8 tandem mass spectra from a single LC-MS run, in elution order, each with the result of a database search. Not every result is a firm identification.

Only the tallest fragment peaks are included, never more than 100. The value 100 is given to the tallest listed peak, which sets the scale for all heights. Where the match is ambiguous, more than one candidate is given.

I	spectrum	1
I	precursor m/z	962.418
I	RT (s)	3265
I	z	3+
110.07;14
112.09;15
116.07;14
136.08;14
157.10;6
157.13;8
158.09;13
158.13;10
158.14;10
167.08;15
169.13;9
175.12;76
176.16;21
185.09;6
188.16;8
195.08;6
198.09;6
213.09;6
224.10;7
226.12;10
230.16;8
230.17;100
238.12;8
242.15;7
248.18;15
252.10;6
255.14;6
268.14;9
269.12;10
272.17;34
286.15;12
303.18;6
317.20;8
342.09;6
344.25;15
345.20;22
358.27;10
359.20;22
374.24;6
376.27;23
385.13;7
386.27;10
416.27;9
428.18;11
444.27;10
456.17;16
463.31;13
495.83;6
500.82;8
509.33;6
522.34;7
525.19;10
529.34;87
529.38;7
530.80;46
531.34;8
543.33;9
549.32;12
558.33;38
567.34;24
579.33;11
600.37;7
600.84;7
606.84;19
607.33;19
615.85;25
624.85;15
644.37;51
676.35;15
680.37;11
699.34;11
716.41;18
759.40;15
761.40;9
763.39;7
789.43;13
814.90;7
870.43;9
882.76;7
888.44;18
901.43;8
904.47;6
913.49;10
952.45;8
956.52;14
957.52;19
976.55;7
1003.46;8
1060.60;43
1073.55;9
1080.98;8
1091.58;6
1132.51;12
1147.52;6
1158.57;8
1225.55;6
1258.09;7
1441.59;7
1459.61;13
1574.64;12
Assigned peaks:
- whole tag, 230.17
- y4, 529.34
- y1, 175.12
- y5, 644.37
- b6-H3PO4 2+, 558.33
- b7-H3PO4 2+, 615.85
- y7, 888.44
- imm(R-NH3), 112.09
- y6, 759.40
- y1-NH3, 158.09
- y12-H3PO4, 1459.61
- y2-NH3, 286.15
- y9, 1132.51
- y13-H3PO4, 1574.64
- b8-H3PO4 2+, 680.37
- b1, 386.27
- y3, 416.27
- y7-H2O, 870.43
- b5-H3PO4 2+, 500.82
- y8, 1003.46
- y2, 303.18
Potential peptides: {"[TMT6plex]-RK[TMT6plex]TSS[Phospho]DDES[Phospho]EEDEDDLLQR": "60%", "[TMT6plex]-RK[TMT6plex]TS[Phospho]SDDES[Phospho]EEDEDDLLQR": "20%", "[TMT6plex]-RK[TMT6plex]T[Phospho]SSDDES[Phospho]EEDEDDLLQR": "15%"}
Observed mass: 2884.232 Da

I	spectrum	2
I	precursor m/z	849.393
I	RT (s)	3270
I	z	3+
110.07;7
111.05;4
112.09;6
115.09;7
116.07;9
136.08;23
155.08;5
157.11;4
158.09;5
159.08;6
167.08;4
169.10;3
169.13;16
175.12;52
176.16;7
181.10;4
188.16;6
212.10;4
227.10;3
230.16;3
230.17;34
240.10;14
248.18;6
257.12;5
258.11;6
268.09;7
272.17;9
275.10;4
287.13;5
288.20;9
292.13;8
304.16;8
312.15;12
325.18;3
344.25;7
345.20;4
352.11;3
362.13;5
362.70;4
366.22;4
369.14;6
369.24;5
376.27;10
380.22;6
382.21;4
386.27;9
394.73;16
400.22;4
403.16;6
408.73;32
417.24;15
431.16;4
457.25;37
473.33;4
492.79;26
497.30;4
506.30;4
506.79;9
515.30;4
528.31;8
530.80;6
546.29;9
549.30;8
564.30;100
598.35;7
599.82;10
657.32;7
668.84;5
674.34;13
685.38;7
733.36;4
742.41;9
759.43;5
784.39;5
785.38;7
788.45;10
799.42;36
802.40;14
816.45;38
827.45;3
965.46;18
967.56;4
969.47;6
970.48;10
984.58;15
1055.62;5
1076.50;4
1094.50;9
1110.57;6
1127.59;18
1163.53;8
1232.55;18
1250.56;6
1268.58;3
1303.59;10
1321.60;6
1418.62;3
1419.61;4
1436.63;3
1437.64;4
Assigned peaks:
- b9 2+, 564.30
- y1, 175.12
- b6, 816.45
- b7 2+, 457.25
- b6-NH3, 799.42
- whole tag, 230.17
- b6 2+, 408.73
- imm(Y), 136.08
- b9, 1127.59
- y7, 965.46
- y3, 417.24
- y6, 802.40
- int QE-H2O, 240.10
- y5, 674.34
- int PVD, 312.15
- a6, 788.45
- b10 2+, 599.82
- y8, 1094.50
- b5-NH3, 742.41
- b8 2+, 506.79
- b1, 386.27
- y4, 546.29
- y9-H3PO4, 1163.53
- y2, 304.16
- int YQ, 292.13
- y5-NH3, 657.32
- b4-NH3, 685.38
- y6-NH3, 785.38
- b3-NH3, 598.35
- int AS, 159.08
- int QE, 258.11
- y11-H3PO4, 1321.60
- y10-H3PO4, 1250.56
- b9-NH3, 1110.57
- b5 2+, 380.22
- imm(R-NH3), 112.09
- b5, 759.43
- y2-NH3, 287.13
- int QQ, 257.12
- int GP, 155.08
- y1-NH3, 158.09
- y6-H2O, 784.39
- y8-H2O, 1076.50
- b2-NH3, 497.30
- y3-NH3, 400.22
- int GGP, 212.10
- y12-H3PO4 isotope, 1437.64
- y1-H2O, 157.11
- y12-H3PO4, 1436.63
Potential peptides: {"[TMT6plex]-RQTSGGPVDASS[Phospho]EYQQELER": "90%", "[TMT6plex]-RQTSGGPVDAS[Phospho]SEYQQELER": "10%"}
Formula: C99[13C]4H166N30[15N]O42P | Observed mass: 2545.157 Da

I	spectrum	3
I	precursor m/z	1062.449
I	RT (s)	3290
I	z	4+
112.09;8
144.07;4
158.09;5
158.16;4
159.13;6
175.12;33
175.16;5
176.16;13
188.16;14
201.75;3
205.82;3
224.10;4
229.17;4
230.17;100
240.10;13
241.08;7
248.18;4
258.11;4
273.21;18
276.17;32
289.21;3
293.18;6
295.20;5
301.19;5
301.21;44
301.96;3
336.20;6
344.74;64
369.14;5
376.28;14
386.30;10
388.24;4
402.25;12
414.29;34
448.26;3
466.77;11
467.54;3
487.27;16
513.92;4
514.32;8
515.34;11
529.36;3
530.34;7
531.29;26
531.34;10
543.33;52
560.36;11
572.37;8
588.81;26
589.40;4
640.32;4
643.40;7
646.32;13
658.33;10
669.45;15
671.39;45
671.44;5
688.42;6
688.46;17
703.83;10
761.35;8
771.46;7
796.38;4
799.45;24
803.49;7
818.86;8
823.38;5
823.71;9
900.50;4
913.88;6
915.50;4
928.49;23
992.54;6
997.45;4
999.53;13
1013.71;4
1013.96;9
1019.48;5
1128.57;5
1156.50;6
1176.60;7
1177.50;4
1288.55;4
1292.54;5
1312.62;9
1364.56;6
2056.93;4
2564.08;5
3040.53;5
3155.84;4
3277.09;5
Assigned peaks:
- whole tag, 230.17
- y4 2+, 344.74
- b3, 543.33
- b4, 671.39
- b1, 301.21
- b2, 414.29
- y1, 175.12
- y8 2+, 588.81
- y7 2+, 531.29
- b5, 799.45
- b6, 928.49
- a1, 273.21
- y4, 688.46
- int EQ-H2O, 240.10
- y9 2+, 646.32
- b7, 999.53
- y5 2+, 402.25
- a3, 515.34
- y6 2+, 466.77
- y10 2+, 703.83
- a2, 386.30
- b10-H3PO4, 1312.62
- y17 3+ isotope, 823.71
- y11 2+, 761.35
- y3-NH3, 572.37
- y12 2+, 818.86
- imm(R-NH3), 112.09
- y5, 803.49
- a4, 643.40
- a5, 771.46
- y8, 1176.60
- y3 2+, 295.20
- b8, 1128.57
- y1-NH3, 158.09
- y4-NH3, 671.44
- y17 3+, 823.38
- a6, 900.50
- int EQ, 258.11
- y3, 589.40
- y6-NH3, 915.50
Potential peptides: {"[TMT6plex]-ALEQQEAES[Phospho]DSS[Phospho]DTEEK[TMT6plex]DDDDDDEEDVGK[TMT6plex]R": "25%", "[TMT6plex]-ALEQQEAES[Phospho]DS[Phospho]SDTEEK[TMT6plex]DDDDDDEEDVGK[TMT6plex]R": "20%", "[TMT6plex]-ALEQQEAESDS[Phospho]S[Phospho]DTEEK[TMT6plex]DDDDDDEEDVGK[TMT6plex]R": "15%", "[TMT6plex]-ALEQQEAES[Phospho]DSSDT[Phospho]EEK[TMT6plex]DDDDDDEEDVGK[TMT6plex]R": "15%", "something unlisted": "25%"}
Observed mass: 4245.767 Da

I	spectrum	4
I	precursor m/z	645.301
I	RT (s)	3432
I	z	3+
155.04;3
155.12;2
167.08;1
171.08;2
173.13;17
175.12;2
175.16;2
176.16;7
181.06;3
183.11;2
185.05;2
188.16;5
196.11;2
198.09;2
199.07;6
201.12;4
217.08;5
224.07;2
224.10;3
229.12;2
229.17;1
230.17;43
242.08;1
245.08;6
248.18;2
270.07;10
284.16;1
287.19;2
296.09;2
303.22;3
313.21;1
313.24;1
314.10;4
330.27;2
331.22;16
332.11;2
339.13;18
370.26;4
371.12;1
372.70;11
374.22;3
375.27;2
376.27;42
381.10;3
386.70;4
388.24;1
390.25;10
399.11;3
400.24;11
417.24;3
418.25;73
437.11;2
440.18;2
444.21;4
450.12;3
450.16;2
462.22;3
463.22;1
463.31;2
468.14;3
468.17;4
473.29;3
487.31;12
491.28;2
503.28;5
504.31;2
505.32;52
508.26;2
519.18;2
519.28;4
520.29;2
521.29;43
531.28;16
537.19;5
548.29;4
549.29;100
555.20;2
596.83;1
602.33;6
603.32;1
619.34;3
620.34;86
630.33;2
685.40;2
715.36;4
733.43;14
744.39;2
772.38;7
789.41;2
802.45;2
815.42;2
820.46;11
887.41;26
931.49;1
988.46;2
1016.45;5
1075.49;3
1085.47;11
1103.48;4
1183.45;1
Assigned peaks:
- b3, 549.29
- y3, 620.34
- b2, 418.25
- y2, 505.32
- whole tag, 230.17
- a3, 521.29
- y1, 376.27
- b7-H3PO4, 887.41
- int SI-CO, 173.13
- b1, 331.22
- b3-H2O, 531.28
- y4, 733.43
- y2-H2O, 487.31
- b2-H2O, 400.24
- y5, 820.46
- a2, 390.25
- b6-H3PO4, 772.38
- int DE, 245.08
- int ES-H2O, 199.07
- y3-H2O, 602.33
- b8-H3PO4, 1016.45
- int ES, 217.08
- int SI, 201.12
- int DES-H2O, 314.10
- b9-H3PO4, 1103.48
- b5-H3PO4, 715.36
- a1, 303.22
- int PS[Phospho]GD, 437.11
- int DES, 332.11
- int ID, 229.12
- int SI-H2O, 183.11
- y5-H2O, 802.45
- b9-H2O, 1183.45
- y3-NH3, 603.32
- y6-H2O, 931.49
Potential peptides: {"[TMT6plex]-TSMPS[Phospho]GDESIDEK[TMT6plex]": "99%"}
Formula: C71[13C]8H131N16[15N]2O33PS | Observed mass: 1932.881 Da

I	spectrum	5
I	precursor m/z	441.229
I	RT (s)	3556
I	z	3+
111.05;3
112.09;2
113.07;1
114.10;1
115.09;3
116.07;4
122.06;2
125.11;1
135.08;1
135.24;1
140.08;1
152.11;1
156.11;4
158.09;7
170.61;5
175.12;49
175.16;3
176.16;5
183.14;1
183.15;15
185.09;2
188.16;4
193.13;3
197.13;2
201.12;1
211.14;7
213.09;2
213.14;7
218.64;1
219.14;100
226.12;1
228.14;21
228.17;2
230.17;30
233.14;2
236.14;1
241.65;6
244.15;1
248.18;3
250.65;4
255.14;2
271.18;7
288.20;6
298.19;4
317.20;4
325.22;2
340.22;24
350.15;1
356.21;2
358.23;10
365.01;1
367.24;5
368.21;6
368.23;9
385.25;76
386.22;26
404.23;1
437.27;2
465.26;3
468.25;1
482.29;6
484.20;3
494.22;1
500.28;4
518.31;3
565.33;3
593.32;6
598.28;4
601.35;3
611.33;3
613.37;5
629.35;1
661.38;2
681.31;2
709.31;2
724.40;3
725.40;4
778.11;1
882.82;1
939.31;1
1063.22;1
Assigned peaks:
- y3, 385.25
- y1, 175.12
- whole tag, 230.17
- b2-H3PO4, 386.22
- y3-NH3, 368.23
- y2-NH3, 271.18
- y1-NH3, 158.09
- y2, 288.20
- y3-H2O, 367.24
- y5, 613.37
- b1, 317.20
- y4, 500.28
- y6-NH3, 724.40
- b2, 484.20
- y3 2+, 193.13
- b4-H3PO4, 611.33
- b4, 709.31
- imm(R-NH3), 112.09
- a4, 681.31
Potential peptides: {"[TMT6plex]-SS[Phospho]PQLDPLR": "99%"}
Formula: C51[13C]4H94N14[15N]O20P | Observed mass: 1320.665 Da

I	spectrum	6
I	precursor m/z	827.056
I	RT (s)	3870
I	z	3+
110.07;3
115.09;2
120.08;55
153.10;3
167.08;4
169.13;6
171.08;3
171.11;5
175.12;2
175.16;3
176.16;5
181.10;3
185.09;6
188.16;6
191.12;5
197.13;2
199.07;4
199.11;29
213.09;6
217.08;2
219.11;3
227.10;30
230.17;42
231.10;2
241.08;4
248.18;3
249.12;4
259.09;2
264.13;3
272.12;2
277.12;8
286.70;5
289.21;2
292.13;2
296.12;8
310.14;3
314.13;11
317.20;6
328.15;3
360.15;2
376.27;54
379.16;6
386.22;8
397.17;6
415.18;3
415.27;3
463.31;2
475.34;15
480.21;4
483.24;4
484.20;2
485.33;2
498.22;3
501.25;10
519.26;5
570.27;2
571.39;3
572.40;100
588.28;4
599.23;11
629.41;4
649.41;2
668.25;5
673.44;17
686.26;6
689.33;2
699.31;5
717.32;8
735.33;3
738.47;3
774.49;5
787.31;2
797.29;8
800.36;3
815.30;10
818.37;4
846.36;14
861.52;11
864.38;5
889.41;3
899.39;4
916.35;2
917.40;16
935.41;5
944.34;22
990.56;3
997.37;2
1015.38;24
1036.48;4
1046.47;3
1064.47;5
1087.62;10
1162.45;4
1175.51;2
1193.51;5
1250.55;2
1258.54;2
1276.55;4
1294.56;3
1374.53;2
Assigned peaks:
- y3, 572.40
- imm(F), 120.08
- y1, 376.27
- whole tag, 230.17
- int PE, 227.10
- int TP, 199.11
- b7, 1015.38
- b6, 944.34
- y4, 673.44
- b7-H3PO4, 917.40
- y2, 475.34
- b6-H3PO4, 846.36
- b3, 599.23
- int PES, 314.13
- y6, 861.52
- b5, 815.30
- b3-H3PO4, 501.25
- y8, 1087.62
- int FE, 277.12
- b5-H3PO4, 717.32
- b5-H2O, 797.29
- b2-H3PO4, 386.22
- int PES-H2O, 296.12
- int ET-H2O, 213.09
- int PV-CO, 169.13
- b4, 686.26
- b1, 317.20
- y5, 774.49
- b9-H3PO4, 1193.51
- b8-H3PO4, 1064.47
- y3 2+, 286.70
- int TP-CO, 171.11
- b4-H2O, 668.25
- int AF-CO, 191.12
- b4-H3PO4, 588.28
- int EE-H2O, 241.08
- b8, 1162.45
- int FE-CO, 249.12
- int SE-H2O, 199.07
- int ETP-H2O, 310.14
- int TP-H2O, 181.10
- int ETP, 328.15
- int AF, 219.11
- y7, 990.56
- b10-H3PO4, 1294.56
- int TPES, 415.18
- b10-H2O, 1374.53
- b2, 484.20
- a1, 289.21
- int ET, 231.10
- b7-H2O, 997.37
- a6, 916.35
- int SE, 217.08
- a5, 787.31
- int EE, 259.09
- int PV, 197.13
Potential peptides: {"[TMT6plex]-SS[Phospho]DSEEAFETPESTTPVK[TMT6plex]": "95%"}
Formula: C97[13C]8H166N21[15N]2O43P | Observed mass: 2478.146 Da

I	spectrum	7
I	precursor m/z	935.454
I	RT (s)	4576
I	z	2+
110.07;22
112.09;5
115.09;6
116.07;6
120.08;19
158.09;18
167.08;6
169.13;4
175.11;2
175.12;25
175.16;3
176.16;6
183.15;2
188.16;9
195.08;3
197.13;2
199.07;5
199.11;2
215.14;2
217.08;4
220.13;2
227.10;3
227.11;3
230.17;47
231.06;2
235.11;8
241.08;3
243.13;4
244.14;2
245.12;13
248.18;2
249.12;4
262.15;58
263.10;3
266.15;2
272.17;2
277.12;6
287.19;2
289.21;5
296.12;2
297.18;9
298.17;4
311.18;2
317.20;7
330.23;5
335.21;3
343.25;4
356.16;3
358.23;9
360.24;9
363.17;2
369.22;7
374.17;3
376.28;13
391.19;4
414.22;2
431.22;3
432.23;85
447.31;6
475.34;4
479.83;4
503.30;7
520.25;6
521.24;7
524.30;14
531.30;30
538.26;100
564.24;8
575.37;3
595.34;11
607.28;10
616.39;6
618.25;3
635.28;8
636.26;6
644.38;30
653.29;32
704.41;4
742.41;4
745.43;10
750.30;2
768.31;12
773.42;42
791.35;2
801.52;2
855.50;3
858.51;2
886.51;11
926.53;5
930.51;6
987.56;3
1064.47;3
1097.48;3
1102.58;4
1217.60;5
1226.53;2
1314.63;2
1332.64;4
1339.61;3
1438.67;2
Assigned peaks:
- b2, 432.23
- whole tag, 230.17
- b3, 531.30
- y1, 376.28
- b1, 317.20
- a3, 503.30
- y4-NH3, 616.39
- a1, 289.21
- y2, 475.34
- y10, 1339.61
- b2-H2O, 414.22
- y11, 1438.67
Potential peptides: {"[TMT6plex]-SDVS[Phospho]SSALT[Phospho]ASVK[TMT6plex]": "20%", "[TMT6plex]-SDVSS[Phospho]SALT[Phospho]ASVK[TMT6plex]": "15%", "[TMT6plex]-SDVS[Phospho]SS[Phospho]ALTASVK[TMT6plex]": "10%", "[TMT6plex]-SDVS[Phospho]SSALTAS[Phospho]VK[TMT6plex]": "10%", "something unlisted": "45%"}
Observed mass: 1868.893 Da

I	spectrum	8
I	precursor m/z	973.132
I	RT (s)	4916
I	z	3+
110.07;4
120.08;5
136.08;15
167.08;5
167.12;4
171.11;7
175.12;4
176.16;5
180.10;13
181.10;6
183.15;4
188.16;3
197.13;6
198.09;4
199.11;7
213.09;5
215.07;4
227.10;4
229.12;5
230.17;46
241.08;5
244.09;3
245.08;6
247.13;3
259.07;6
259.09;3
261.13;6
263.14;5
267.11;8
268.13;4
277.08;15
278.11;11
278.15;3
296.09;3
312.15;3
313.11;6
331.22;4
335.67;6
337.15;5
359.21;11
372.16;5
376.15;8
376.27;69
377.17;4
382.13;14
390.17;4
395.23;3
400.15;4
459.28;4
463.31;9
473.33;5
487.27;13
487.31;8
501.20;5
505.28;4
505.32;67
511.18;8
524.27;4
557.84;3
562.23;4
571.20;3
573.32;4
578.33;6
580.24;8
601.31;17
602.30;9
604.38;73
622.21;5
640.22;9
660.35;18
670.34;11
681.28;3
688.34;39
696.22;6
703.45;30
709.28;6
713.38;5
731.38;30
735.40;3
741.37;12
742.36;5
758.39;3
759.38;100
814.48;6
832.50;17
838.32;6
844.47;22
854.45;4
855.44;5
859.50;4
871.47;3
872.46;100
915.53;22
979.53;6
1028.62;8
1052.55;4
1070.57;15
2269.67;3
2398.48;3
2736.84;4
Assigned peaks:
- b5, 759.38
- b6, 872.46
- y3, 604.38
- y1, 376.27
- y2, 505.32
- whole tag, 230.17
- b4, 688.34
- a5, 731.38
- y4, 703.45
- a6, 844.47
- y6-CH4SO, 915.53
- a4, 660.35
- y5, 832.50
- b3, 601.31
- b8, 1070.57
- int M[Oxidation]E, 277.08
- b2, 487.27
- b5-H2O, 741.37
- b1, 359.21
- b4-H2O, 670.34
- int M[Oxidation]EV, 376.15
- y7-CH4SO, 1028.62
- y2-H2O, 487.31
- int PT-CO, 171.11
- int PT, 199.11
- int LM[Oxidation], 261.13
- y5-H2O, 814.48
- int DE, 245.08
- int PT-H2O, 181.10
- int PTSS[Phospho]QD, 696.22
- int M[Oxidation]E-H2O, 259.07
- y6, 979.53
- int EE-H2O, 241.08
- b6-NH3, 855.44
- int ELM[Oxidation]-H2O, 372.16
- int EV, 229.12
- int ELM[Oxidation], 390.17
- a2, 459.28
- b8-H2O, 1052.55
- b6-H2O, 854.45
- a1, 331.22
- a3, 573.32
- int EE, 259.09
- int QD, 244.09
Potential peptides: {"[TMT6plex]-EQNSALPTSS[Phospho]QDEELM[Oxidation]EVVEK[TMT6plex]": "55%", "[TMT6plex]-EQNSALPTS[Phospho]SQDEELM[Oxidation]EVVEK[TMT6plex]": "40%"}
Observed mass: 2916.374 Da

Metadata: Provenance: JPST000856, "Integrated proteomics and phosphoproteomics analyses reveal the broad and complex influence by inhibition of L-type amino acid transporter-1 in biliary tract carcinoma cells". Organism(s): Homo sapiens. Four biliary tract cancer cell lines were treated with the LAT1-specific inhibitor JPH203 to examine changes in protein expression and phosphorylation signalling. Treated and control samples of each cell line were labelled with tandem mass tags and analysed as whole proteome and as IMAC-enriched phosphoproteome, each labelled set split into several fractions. The peptides result from digestion with trypsin. The spectra were recorded on Q Exactive.